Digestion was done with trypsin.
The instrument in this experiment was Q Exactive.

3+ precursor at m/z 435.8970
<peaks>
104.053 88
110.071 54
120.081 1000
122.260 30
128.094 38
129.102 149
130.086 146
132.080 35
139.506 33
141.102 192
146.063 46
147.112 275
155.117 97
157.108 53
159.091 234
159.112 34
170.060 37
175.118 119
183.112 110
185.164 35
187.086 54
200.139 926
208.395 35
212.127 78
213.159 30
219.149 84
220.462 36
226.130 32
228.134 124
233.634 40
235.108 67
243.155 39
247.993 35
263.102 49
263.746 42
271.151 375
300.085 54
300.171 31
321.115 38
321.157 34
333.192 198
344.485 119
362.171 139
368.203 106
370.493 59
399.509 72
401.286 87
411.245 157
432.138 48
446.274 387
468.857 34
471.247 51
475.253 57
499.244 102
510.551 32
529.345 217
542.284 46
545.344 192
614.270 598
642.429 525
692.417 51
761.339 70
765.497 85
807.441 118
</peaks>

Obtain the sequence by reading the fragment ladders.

Precursor record: m/z 435.8970 | charge 3+ | neutral mass 1304.669 Da.

y ions, from the C-terminus, starting at water plus a proton (19.018):
y1 147.112: +128.094 = K
y2 333.192: +186.080 = W
y3 446.274: +113.082 = L/I
y4 545.344: +99.070 = V
y5 692.417: +147.073 = F
y6 807.441: +115.024 = D
Between the last y ion and the whole peptide (MH+): 498.24 = a gap, not read here

Reading from the N-terminal end, the b series starts at a proton (1.007):
b2 271.151: +270.144 = a gap consistent with N + R
b3 368.203: +97.052 = P
b4 499.244: +131.041 = M
b5 614.270: +115.026 = D
b6 761.339: +147.069 = F

Putting the steps together: [270.144 Da]PMDFVLWK. This is not a full sequence. Mass does not tell L from I, so L stands for either.

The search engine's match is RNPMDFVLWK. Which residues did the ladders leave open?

RN accounts for the 270.144 gap (calc. 270.144).
Its calculated mass is 1304.670 Da, and the precursor gives 1304.669.

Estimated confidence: confident, 99%
Fragment ions:
  147.11 y1
  333.19 y2
  446.27 y3
  545.34 y4
  692.42 y5
  807.44 y6
  271.15 b2
  368.20 b3
  499.24 b4
  614.27 b5
  761.34 b6
  129.10 y1-H2O
  130.09 y1-NH3
  243.16 a2
  471.25 a4
  185.16 int. VL-CO
  213.16 int. VL
  235.11 int. DF-CO
  263.10 int. DF
  300.17 int. LW
  362.17 int. DFV
  475.25 int. DFVL
  104.05 M immonium
  120.08 F immonium
  159.09 W immonium